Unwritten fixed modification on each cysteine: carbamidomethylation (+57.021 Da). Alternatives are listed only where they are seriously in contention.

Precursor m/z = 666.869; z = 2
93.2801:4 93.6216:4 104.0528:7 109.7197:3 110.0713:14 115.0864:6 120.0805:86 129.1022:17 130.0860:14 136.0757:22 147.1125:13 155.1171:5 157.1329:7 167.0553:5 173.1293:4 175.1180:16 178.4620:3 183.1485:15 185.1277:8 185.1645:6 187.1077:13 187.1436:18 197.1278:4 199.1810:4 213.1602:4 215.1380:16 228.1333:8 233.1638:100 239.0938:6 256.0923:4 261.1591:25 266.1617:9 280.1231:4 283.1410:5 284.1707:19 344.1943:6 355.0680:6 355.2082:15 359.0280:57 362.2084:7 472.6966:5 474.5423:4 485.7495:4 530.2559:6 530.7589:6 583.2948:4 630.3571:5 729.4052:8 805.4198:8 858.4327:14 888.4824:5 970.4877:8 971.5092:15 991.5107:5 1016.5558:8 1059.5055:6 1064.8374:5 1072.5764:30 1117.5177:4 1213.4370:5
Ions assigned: 110.0713 -> H immonium, 120.0805 -> F immonium, 129.1022 -> y1-H2O, 130.0860 -> y1-NH3, 147.1125 -> y1, 157.1329 -> LA-CO internal, 185.1277 -> LA internal, 187.1436 -> IT-CO internal, 197.1278 -> IT-H2O internal, 215.1380 -> IT internal, 233.1638 -> a2, 261.1591 -> b2, 266.1617 -> y2-H2O, 284.1707 -> y2, 344.1943 -> b3-H2O, 355.2082 -> y3, 362.2084 -> b3, 729.4052 -> y6, 1072.5764 -> y9
Best candidate: FITLENFLAHK
Estimated probability: 99%
Mods: none; Formula: C64H97N15O16; Theoretical neutral mass: 1331.7238 Da; Share of listed intensity explained: 56%; Cleavages seen: 6 of 10; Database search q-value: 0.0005; From protein: U3 small nucleolar RNA-associated protein 22 (UTP22, P53254); Protein positions: 555-565; Species: Saccharomyces cerevisiae; Precursor neutral mass: 1331.723 Da

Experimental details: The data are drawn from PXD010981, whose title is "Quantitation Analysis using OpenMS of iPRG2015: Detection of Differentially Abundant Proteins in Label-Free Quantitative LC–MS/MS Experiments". Species sampled: Saccharomyces cerevisiae. Sample details: strain: S288c (ATCC 204508); material: tryptic digest of whole cells with spiked-in protein digests; spike-in mixture: sample 1. The proteins had been digested by trypsin. The instrument in this experiment was Q Exactive; ions were fragmented by HCD.